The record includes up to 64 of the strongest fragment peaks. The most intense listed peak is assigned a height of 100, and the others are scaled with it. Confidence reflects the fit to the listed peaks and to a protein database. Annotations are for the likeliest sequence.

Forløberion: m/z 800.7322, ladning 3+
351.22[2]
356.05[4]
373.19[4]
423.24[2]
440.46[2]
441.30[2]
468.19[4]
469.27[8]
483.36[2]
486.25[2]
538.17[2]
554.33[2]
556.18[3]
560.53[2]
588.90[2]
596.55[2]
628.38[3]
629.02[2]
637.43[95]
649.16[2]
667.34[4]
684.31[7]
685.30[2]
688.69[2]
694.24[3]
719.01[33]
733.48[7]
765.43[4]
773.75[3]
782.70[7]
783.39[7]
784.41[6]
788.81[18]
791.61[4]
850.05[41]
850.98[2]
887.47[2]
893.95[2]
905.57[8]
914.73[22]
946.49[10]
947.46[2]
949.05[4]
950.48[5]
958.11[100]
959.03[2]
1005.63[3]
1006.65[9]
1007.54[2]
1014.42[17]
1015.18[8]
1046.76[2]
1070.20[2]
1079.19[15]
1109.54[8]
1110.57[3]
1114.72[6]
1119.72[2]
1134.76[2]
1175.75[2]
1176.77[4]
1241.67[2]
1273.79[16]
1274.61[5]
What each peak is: y6 at 733.48; y8 +AT at 905.57; y9 +T at 1006.65; y10 +L at 1119.72; y11 +G at 1176.77; y11++ at 588.90; y12 +P at 1273.79; y12++ at 637.43; y13++ +Y at 719.01; y15++ +VY at 850.05; y16++ +E at 914.73; y17++ +S at 958.11; y18++ +I at 1014.42; b3 +QDE at 373.19; b4 +I at 486.25; y8-H2O at 887.47; b4-H2O at 468.19; b4-NH3 at 469.27; b6-H2O at 684.31; b7-H2O at 783.39; b8-H2O at 946.49; b9-H2O at 1109.54; y19++ or b19-H2O++ at 1079.19; y9 13C at 1007.54; y12 13C at 1274.61
Proposed peptide: QDEISEVYYPGLTATHLEQAK(+8.01) (0.99)
Mods: a heavy SILAC label on K21
Formula: C100[13C]6H162N24[15N]2O37
Calculated monoisotopic mass: 2399.1736 Da
Intensity explained: 77%
Bond coverage: 11 of 20
Observed mass: 2399.175 Da
Order taken from the database: Q1-E3, V7-Y8, A14-T15, H16-K21

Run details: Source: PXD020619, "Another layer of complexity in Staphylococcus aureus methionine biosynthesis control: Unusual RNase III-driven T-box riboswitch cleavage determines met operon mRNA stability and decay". Source organism: Staphylococcus aureus subsp. aureus str. Newman. Sample details: strain: Newman; material: cells; medium: chemically defined medium without methionine; treatment: methionine addition after methionine deprivation; dose: 10 mM methionine. Digestion protease: trypsin. The fragment scans are low resolution (about ±0.5 m/z).